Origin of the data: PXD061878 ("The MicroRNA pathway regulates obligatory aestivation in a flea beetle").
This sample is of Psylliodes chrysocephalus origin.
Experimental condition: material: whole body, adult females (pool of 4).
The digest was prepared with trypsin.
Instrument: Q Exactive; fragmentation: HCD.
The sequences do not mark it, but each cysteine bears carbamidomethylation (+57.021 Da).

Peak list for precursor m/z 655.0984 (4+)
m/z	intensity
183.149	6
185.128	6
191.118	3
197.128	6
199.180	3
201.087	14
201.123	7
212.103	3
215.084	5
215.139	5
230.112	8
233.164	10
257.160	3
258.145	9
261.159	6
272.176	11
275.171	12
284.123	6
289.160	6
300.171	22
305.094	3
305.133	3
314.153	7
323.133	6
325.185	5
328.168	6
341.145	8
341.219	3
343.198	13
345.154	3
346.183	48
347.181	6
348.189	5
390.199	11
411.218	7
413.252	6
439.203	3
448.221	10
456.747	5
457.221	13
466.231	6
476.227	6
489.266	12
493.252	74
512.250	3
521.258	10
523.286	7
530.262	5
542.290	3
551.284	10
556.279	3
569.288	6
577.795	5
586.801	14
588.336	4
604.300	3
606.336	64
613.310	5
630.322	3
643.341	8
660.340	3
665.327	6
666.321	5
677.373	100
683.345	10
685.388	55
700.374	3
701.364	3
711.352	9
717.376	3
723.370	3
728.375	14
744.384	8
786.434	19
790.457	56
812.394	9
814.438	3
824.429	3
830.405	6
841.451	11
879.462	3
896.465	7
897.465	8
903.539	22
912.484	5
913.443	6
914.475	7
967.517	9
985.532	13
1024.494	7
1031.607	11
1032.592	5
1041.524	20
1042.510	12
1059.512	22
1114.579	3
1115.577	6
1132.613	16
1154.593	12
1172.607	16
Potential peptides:
- IWISNGGLAEIMTVFAQTPVVDQK (confidence 0.99)
PTMs: none; Chemical formula: C119H189N29O35S; Monoisotopic mass: 2616.3622 Da; Intensity explained: 28%; Bonds covered: 14 of 23; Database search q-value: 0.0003; From protein: Very long-chain specific acyl-CoA dehydrogenase, mitochondrial (PSYICH_LOCUS4411, A0A9P0CMP5); Residues: 224-247; Organism: Psylliodes chrysocephalus
Ion assignments:
* 275.17 = y2
* 390.20 = y3
* 489.27 = y4
* 588.34 = y5
* 685.39 = y6
* 343.20 = y6(2+)
* 786.43 = y7
* 985.53 = y9
* 1132.61 = y10
* 300.17 = b2
* 413.25 = b3
* 728.38 = b7
* 841.45 = b8
* 912.48 = b9
* 1041.52 = b10
* 257.16 = y2-18
* 258.15 = y2-17
* 897.47 = y8-17
* 967.52 = y9-18
* 1114.58 = y10-18
* 1115.58 = y10-17
* 723.37 = y13-18(2+)
* 711.35 = b7-17
* 824.43 = b8-17
* 272.18 = a2
* 700.37 = a7
* 448.22 = internal-FAQT